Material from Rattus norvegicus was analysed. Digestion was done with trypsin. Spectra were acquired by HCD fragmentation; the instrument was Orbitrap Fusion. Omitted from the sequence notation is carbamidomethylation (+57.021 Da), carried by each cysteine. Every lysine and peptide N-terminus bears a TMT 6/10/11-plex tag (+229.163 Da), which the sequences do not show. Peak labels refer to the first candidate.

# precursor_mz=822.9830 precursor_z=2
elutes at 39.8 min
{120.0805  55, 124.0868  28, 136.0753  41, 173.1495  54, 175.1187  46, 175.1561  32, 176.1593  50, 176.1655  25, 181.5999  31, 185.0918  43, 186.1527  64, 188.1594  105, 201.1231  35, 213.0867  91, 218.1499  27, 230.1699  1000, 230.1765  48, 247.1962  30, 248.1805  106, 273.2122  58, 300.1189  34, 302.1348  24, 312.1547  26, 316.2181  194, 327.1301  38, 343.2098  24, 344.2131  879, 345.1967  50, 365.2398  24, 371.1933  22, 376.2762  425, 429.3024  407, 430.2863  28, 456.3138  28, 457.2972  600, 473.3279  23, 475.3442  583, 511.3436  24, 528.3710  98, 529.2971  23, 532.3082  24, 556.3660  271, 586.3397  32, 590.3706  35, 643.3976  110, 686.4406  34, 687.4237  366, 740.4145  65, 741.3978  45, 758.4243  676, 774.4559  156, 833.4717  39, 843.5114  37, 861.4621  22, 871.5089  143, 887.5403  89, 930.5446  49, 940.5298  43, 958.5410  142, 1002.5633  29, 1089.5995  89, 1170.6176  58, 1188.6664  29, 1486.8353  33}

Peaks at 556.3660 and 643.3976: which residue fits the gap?
Observed difference: 87.0316. Matching residue: serine (S). Residue mass: 87.0320.

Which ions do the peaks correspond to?
185.0918 = int. SP | 201.1231 = int. LS | 213.0867 = int. PD | 230.1699 = cleaved tag | 300.1189 = int. SPD | 302.1348 = int. VSD | 312.1547 = int. PDV | 316.2181 = a1 | 344.2131 = b1 | 376.2762 = y1 | 429.3024 = a2 | 457.2972 = b2 | 475.3442 = y2 | 528.3710 = a3 | 556.3660 = b3 | 590.3706 = y3 | 643.3976 = b4 | 687.4237 = y4 | 740.4145 = b5-H2O | 741.3978 = b5-NH3 | 758.4243 = b5 | 774.4559 = y5 | 843.5114 = a6 | 871.5089 = b6 | 887.5403 = y6 | 930.5446 = a7 | 940.5298 = b7-H2O | 958.5410 = b7 | 1002.5633 = y7 | 1089.5995 = y8 | 1170.6176 = b9 | 1188.6664 = y9

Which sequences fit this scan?
NLVSDLSPDVK, probability 99%

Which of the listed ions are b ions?
b1, b2, b3, b4, b5, b6, b7 and b9.

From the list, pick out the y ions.
y1, y2, y3, y4, y5, y6, y7, y8 and y9.